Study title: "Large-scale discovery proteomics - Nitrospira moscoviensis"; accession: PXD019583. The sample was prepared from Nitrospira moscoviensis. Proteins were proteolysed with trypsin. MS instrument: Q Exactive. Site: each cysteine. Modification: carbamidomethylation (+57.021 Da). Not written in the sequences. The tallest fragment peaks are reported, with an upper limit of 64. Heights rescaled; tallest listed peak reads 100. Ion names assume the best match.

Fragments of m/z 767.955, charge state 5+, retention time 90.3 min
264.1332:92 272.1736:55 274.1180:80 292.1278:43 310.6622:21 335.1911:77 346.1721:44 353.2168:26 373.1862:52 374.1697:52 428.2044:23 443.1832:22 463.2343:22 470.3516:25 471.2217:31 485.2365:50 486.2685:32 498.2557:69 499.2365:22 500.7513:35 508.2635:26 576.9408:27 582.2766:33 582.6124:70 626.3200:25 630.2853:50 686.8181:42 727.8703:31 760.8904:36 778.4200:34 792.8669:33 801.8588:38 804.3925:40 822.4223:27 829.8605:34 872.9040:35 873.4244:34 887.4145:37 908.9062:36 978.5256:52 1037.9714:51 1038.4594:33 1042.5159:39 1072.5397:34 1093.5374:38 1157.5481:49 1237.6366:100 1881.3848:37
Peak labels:
335.1911,y3+ +STK
498.2557,y4+ +Y
626.3200,y5+ +Q
1042.5159,y9+
1157.5481,y10+ +D
908.9062,y16++
292.1278,b2+ +QY
822.4223,b7+
978.5256,y9-CH4SO+
792.8669,y14-NH3++
274.1180,b2-H2O+
373.1862,b3-H2O+
374.1697,b3-NH3+
486.2685,b4-H2O+
804.3925,b7-H2O+
872.9040,b15-H2O++
264.1332,a2+
Proposed peptide: QYVIFGNHSLFGHFDWANTGYSHDGVM[+15.9949]LQYSTK
Match confidence: high, 90%
Close rivals: nothing close
Mods: oxidation on M27; Theoretical neutral mass: 3834.7525 Da; Explained intensity: 42%; Backbone bonds with an ion: 8 of 32; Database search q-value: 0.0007; Protein: Alginate export domain-containing protein (NITMOv2_4425, A0A0K2GIM6); Location: 220-252; Protein's organism: Nitrospira moscoviensis; Measured neutral mass: 3834.739 Da; Order not shown by the fragments: Q1-Y2, V3-N7, H8-A17, N18-H23, G25-L28, S31-K33